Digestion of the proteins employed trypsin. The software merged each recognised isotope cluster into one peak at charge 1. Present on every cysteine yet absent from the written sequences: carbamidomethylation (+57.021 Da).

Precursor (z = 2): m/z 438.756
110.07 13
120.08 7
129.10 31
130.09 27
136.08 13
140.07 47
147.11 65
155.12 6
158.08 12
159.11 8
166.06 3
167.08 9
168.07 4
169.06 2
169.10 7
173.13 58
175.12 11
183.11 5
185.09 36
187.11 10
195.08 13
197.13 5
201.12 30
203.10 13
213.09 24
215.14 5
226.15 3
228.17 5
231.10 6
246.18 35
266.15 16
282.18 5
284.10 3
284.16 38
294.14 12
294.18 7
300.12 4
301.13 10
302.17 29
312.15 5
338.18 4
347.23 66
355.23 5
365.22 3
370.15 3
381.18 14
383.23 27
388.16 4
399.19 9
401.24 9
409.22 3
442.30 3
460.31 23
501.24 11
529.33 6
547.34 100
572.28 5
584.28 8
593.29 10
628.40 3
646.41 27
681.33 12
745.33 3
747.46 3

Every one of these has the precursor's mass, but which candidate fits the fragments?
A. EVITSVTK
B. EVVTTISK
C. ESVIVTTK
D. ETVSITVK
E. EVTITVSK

Candidate D, ETVSITVK.

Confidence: 99%
Fragment ions: y1-H2O (129.10) | y1-NH3 (130.09) | y1 (147.11) | internal VS-CO (159.11) | internal VS-H2O (169.10) | internal TV-CO (173.13) | internal TV-H2O (183.11) | internal VS (187.11) | internal IT-H2O (197.13) | internal TV (201.12) | a2 (203.10) | b2-H2O (213.09) | internal IT (215.14) | y2-H2O (228.17) | b2 (231.10) | y2 (246.18) | a3 (302.17) | b3-H2O (312.15) | y3 (347.23) | b4-H2O (399.19) | internal TVSI (401.24) | y4-H2O (442.30) | y4 (460.31) | y5-H2O (529.33) | y5 (547.34) | y6-H2O (628.40) | y6 (646.41) | y7 (747.46)